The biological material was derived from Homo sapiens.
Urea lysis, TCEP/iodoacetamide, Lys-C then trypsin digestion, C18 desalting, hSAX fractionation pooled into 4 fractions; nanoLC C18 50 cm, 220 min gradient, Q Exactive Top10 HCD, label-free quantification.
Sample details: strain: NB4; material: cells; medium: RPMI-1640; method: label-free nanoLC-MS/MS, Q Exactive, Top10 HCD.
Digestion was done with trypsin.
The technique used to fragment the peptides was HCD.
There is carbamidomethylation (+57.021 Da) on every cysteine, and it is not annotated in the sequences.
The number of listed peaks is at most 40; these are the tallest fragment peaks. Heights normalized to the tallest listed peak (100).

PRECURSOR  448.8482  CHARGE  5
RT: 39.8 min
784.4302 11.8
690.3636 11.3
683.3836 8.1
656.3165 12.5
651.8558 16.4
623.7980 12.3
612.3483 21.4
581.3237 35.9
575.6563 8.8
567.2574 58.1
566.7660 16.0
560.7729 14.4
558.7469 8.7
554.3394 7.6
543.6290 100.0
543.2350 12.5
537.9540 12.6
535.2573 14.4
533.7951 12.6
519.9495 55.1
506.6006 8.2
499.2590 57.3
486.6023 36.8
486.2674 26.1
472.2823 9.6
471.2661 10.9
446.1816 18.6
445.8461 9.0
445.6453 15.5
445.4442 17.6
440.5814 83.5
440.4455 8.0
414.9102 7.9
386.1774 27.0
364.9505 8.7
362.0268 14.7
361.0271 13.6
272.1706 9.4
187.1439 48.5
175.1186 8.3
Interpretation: [Carbamyl]-REGLLATHPRPGQERPGVAR
Probability correct: 0.90
PTMs: carbamylation on the N-terminus | Formula: C94H158N36O28 | Theoretical neutral mass: 2239.2046 Da | Precursor error: -0.0 ppm | Intensity explained: 62% | Protein: Microtubule-associated protein 1S (MAP1S, Q66K74) | Position in protein: 484-503 | Observed mass: 2239.205 Da | Order not fixed by the main ion series: R1-G3, P9-R10, P11-Q13, E14-A19
Assignments: 543.6290: y15^3+, 440.5814: y12^3+, 499.2590: b4, 519.9495: y14^3+, 486.6023: b13^3+ isotope, 581.3237: y16^3+, 386.1774: b3, 486.2674: b13^3+, 612.3483: b5, 445.4442: prec-NH3^5+, 651.8558: y12-NH3^2+, 445.6453: prec-NH3^5+ isotope, 533.7951: y10^2+, 784.4302: b7, 471.2661: a4, 445.8461: prec-NH3^5+ 2nd isotope, 175.1186: y1, 683.3836: b6